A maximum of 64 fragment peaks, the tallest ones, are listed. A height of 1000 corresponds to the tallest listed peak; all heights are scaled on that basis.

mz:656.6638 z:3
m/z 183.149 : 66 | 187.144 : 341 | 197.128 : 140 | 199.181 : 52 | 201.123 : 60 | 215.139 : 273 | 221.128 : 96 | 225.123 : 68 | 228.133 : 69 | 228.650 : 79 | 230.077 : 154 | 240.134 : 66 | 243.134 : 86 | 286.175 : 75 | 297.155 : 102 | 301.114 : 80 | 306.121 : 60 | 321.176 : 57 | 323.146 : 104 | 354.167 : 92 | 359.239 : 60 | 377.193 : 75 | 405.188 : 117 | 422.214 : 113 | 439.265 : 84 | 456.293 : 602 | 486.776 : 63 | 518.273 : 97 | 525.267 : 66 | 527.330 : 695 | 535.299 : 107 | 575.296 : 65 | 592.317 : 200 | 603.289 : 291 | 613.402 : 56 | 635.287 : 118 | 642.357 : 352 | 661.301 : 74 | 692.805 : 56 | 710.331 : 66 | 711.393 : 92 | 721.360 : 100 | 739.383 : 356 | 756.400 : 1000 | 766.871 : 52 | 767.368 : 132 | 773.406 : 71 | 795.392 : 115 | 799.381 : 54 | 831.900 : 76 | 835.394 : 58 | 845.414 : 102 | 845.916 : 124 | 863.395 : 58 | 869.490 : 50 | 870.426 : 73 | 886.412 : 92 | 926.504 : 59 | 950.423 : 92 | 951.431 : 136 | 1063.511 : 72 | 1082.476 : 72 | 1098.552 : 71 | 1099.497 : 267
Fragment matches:
359.239	y3
456.293	y4
228.650	y4++
527.330	y5
642.357	y6
756.400	y7
869.490	y8
926.504	y9
1098.552	y11
323.146	b3
422.214	b4
535.299	b5
592.317	b6
739.383	b7
870.426	b8
1099.497	b11
439.265	y4-NH3
306.121	b3-NH3
405.188	b4-NH3
518.273	b5-NH3
575.296	b6-NH3
1082.476	b11-NH3
711.393	a7
228.133	int. IN
230.077	int. ND
240.134	int. APA
301.114	int. NDA
Candidates:
  QGHVIGFMGDGINDAPALR (99%)
Modifications: none
Calculated mass: 1966.9683 Da
Mass error: +0.6 ppm
Intensity explained: 58%
Bond coverage: 13 of 18
Organism: Chlorobaculum tepidum
Residues the ladder does not order: Q1-H3, G9-D10, A17-R19

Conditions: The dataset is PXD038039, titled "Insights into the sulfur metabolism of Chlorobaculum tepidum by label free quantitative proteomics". Organism(s): Chlorobaculum tepidum TLS. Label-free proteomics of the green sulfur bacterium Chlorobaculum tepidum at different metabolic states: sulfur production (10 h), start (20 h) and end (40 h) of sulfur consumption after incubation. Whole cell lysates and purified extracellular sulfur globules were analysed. Conditions of this sample: material: whole cell lysate; time: 40 hours post incubation. Protease for the digest: trypsin. Fragmentation technique: HCD.